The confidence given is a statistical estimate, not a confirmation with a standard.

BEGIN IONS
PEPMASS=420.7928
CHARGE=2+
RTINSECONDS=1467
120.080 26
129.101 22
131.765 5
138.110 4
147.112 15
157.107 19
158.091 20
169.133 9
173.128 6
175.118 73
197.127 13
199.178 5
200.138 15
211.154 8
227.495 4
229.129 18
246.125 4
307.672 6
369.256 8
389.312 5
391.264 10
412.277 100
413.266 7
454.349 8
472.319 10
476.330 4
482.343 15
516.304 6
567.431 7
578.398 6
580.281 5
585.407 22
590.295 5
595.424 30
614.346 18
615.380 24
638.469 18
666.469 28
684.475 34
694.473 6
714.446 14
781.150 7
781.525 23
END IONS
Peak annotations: 175.118 (y1 +R), 472.319 (y4 +ILA), 585.407 (y5 +L), 684.475 (y6 +V), 369.256 (b3 +RVL), 482.343 (b4 +I), 595.424 (b5 +L), 666.469 (b6 +A), 157.107 (y1-H2O), 158.091 (y1-NH3), 229.129 (y2-NH3), 578.398 (b5-NH3), 454.349 (a4), 567.431 (a5), 638.469 (a6), 412.277 (precursor-NH3++)
Candidate: RVLILAR (50%); else RVLLLAR (50%)
The I/L forms fit the peaks equally well.

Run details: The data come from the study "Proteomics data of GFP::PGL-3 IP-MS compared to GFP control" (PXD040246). The material is from Caenorhabditis elegans. Sample conditions: material: embryos; treatment: heat stress (26 °C); extract: GFP-Trap immunoprecipitation. The digest was prepared with trypsin. The instrument was Orbitrap Exploris 480, and the fragmentation method was HCD.